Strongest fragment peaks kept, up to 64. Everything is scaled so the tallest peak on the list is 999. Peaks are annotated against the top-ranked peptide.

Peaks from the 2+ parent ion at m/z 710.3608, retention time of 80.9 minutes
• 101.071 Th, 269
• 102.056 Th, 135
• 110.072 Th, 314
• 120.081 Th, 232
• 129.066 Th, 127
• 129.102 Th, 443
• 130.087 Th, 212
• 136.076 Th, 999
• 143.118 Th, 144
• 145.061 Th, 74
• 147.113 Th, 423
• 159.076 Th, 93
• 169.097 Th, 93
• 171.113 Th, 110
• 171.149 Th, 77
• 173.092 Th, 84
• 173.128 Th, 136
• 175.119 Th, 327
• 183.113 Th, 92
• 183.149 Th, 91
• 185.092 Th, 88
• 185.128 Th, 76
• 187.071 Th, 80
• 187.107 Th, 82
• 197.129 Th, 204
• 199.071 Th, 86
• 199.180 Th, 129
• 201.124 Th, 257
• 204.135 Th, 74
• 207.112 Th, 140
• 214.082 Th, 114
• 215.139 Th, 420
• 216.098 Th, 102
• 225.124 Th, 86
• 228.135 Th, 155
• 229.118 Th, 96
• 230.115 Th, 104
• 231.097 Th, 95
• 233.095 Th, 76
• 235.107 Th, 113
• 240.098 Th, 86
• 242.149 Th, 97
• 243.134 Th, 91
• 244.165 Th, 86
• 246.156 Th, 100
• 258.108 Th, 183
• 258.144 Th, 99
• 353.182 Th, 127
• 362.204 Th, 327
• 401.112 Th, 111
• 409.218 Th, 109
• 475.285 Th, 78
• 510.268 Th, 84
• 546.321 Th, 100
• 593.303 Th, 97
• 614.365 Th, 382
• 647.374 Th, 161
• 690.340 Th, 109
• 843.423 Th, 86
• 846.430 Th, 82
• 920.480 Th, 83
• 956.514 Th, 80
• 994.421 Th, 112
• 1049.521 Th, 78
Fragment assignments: 147.113 [y1 +K] | 362.204 [y3 +SQ] | 475.285 [y4 +I] | 546.321 [y5 +A] | 647.374 [y6 +T] | 920.480 [y8 +C[+57.0215]I] | 1049.521 [y9 +E] | 243.134 [b2 +EI] | 129.102 [y1-H2O] | 130.087 [y1-NH3] | 258.144 [y2-NH3] | 225.124 [b2-H2O] | 353.182 [b3-H2O] | 102.056 [a1] | 215.139 [a2] | 101.071 [immonium Q]
Assignment: EIQEC[+57.0215]ITAISQK, 0.99
Formula: C59H102N16O22S; Explained intensity: 31%; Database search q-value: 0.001; Organism: Caenorhabditis elegans; Neutral mass: 1418.707 Da

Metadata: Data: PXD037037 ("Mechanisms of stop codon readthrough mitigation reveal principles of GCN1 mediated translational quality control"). Species listed for the study: Caenorhabditis elegans and Homo sapiens. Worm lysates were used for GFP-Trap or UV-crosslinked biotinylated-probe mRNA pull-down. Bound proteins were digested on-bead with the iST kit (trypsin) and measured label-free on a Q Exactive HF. Proteins were digested with trypsin. Tandem mass spectra were obtained on Q Exactive HF by means of HCD fragmentation.